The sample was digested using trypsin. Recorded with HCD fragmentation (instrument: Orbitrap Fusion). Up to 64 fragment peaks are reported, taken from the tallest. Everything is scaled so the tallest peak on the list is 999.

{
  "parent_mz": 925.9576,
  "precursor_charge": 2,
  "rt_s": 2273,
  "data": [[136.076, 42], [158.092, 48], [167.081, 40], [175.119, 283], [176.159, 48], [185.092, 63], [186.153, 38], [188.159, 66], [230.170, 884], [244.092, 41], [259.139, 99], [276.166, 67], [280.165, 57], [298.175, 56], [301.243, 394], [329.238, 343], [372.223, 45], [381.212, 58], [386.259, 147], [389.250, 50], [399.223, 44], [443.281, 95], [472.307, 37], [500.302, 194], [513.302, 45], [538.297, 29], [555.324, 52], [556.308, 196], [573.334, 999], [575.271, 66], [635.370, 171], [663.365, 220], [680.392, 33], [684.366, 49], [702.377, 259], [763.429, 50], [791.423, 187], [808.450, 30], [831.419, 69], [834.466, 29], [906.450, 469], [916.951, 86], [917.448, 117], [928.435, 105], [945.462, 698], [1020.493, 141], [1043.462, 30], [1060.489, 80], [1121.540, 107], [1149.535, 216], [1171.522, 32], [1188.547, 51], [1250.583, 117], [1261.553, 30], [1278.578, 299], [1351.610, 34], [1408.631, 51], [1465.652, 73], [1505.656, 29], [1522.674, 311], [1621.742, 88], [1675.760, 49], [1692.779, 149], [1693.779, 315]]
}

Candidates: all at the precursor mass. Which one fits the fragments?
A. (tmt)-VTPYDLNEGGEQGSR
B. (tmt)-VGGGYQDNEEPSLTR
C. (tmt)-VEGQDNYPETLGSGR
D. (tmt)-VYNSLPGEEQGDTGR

B

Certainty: 99%
Assigned peaks: 175.12 (y1), 276.17 (y2), 389.25 (y3), 573.33 (y5), 702.38 (y6), 831.42 (y7), 945.46 (y8), 1060.49 (y9), 1188.55 (y10), 1351.61 (y11), 1408.63 (y12), 1465.65 (y13), 1522.67 (y14), 329.24 (b1), 386.26 (b2), 443.28 (b3), 500.30 (b4), 663.37 (b5), 791.42 (b6), 906.45 (b7), 1020.49 (b8), 1149.54 (b9), 1278.58 (b10), 158.09 (y1-NH3), 259.14 (y2-NH3), 372.22 (y3-NH3), 555.32 (y5-H2O), 556.31 (y5-NH3), 684.37 (y6-H2O), 928.44 (y8-NH3), 1043.46 (y9-NH3), 1171.52 (y10-NH3), 1505.66 (y14-NH3), 1261.55 (b10-NH3), 301.24 (a1), 472.31 (a4), 635.37 (a5), 763.43 (a6), 1121.54 (a9), 1250.58 (a10), 916.95 (prec-H2O++), 917.45 (prec-NH3++), 167.08 (internal PS-H2O), 185.09 (internal PS), 244.09 (internal QD), 280.17 (internal PSL-H2O), 298.18 (internal PSL), 399.22 (internal PSLT), 136.08 (imm(Y)), 230.17 (tag ion)